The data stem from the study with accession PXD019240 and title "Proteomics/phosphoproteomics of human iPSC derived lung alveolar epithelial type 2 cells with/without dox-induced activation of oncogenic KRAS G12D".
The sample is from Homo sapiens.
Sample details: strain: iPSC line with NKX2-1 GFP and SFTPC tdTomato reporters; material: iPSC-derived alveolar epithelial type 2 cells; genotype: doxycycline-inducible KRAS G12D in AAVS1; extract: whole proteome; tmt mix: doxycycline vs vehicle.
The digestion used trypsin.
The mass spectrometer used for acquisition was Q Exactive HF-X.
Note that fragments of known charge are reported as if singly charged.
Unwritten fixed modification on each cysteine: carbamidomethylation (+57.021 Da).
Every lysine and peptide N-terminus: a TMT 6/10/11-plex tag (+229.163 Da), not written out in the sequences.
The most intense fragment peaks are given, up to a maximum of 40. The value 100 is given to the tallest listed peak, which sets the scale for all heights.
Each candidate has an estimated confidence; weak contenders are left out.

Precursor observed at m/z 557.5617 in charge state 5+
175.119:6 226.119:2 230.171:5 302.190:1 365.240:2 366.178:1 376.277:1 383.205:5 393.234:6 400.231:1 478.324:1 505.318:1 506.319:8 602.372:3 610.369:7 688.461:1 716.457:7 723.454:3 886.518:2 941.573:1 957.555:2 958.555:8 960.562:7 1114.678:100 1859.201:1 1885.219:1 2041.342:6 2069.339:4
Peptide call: MLDKKKPTPIIPEK - 90%
Molecular formula: C115[13C]20H232N23[15N]5O30S | Monoisotopic mass: 2782.7733 Da | Error: -0.4 ppm | Organism: Homo sapiens | Precursor neutral mass: 2782.772 Da | Residues whose order the peaks leave open: M1-T8, P9-I10
Assignments: 230.171 [intact tag]; 376.277 [y1]; 505.318 [y2]; 602.372 [y3]; 1859.201 [b8]; 2041.342 [a10]; 2069.339 [b10]